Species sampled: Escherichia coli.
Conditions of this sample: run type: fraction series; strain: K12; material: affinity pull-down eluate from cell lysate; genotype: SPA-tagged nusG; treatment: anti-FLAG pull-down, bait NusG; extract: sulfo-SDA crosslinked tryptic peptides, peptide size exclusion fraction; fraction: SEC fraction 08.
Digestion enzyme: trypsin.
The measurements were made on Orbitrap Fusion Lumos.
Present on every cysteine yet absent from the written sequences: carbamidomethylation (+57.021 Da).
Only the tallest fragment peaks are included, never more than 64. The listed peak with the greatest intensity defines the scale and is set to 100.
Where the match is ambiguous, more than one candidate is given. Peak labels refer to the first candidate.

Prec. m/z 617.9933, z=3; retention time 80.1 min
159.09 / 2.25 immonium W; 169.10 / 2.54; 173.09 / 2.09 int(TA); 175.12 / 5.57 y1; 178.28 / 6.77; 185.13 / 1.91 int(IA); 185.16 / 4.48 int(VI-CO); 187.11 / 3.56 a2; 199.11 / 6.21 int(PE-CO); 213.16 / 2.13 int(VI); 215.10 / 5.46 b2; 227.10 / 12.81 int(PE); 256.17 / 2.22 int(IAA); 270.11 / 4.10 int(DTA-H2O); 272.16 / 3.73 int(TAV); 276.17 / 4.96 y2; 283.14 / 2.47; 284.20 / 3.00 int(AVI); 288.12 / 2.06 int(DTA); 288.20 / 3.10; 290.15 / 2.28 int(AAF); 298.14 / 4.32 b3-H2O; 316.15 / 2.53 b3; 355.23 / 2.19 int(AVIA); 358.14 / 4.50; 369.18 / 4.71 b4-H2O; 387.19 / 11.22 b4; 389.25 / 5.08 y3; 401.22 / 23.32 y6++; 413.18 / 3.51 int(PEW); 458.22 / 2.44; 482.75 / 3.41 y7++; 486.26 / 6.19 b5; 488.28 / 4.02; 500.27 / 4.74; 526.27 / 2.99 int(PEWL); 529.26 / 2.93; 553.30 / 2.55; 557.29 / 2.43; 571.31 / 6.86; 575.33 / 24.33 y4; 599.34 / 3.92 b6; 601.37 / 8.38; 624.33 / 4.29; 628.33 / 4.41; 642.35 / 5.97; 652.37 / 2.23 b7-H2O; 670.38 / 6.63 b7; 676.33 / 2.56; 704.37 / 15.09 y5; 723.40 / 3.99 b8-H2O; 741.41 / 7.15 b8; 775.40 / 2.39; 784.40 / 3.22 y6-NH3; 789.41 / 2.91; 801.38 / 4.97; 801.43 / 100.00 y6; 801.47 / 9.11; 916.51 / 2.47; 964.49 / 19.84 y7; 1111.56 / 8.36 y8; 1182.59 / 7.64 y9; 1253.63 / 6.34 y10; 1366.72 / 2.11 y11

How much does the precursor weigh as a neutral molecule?
1850.958 Da, which is the difference m/z − 1.00728 multiplied by 3.

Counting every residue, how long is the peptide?
Number of residues: 16.

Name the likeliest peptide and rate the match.
1. VDTAVIAAFYPEWLTR | near certain, 99%

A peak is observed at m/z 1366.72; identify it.
The ion y11 accounts for m/z 1366.72: the last 11 residues (IAAFYPEWLTR), charge 1+.